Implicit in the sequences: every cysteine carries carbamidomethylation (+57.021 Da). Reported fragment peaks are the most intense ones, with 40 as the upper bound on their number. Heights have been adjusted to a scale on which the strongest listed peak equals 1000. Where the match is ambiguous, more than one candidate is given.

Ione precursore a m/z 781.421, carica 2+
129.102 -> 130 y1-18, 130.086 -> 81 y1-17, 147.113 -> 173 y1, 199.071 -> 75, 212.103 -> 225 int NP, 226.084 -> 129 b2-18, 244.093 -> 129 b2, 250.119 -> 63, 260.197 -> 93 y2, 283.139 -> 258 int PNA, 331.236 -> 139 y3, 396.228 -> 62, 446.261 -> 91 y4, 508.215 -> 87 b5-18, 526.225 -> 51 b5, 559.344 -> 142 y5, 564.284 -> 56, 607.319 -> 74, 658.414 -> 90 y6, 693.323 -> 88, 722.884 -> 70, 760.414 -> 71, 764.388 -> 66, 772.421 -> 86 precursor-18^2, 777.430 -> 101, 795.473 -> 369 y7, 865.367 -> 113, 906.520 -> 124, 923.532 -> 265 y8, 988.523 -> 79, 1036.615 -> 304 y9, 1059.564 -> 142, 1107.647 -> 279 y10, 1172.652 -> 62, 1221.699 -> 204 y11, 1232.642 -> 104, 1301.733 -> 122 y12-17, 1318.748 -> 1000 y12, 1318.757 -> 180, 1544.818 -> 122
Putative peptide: ENPNALQHVLDALK (very high)
Modifications: none
Protein: Transcription elongation regulator 1 isoform X1 (LOC113507925, A0A7E5X0I1)
Position in protein: 1127-1140
Measured neutral mass: 1560.827 Da

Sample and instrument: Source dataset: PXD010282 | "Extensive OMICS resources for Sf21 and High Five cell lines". The study's record names Spodoptera frugiperda and Trichoplusia ni. Sample conditions: strain: High Five; material: cells; extract: tryptic peptides, high pH reversed-phase prefractionated; method: MaxQuant Andromeda peak list, HCD FTMS. Peptides were generated by digestion with trypsin. The software merged each recognised isotope cluster into one peak at charge 1.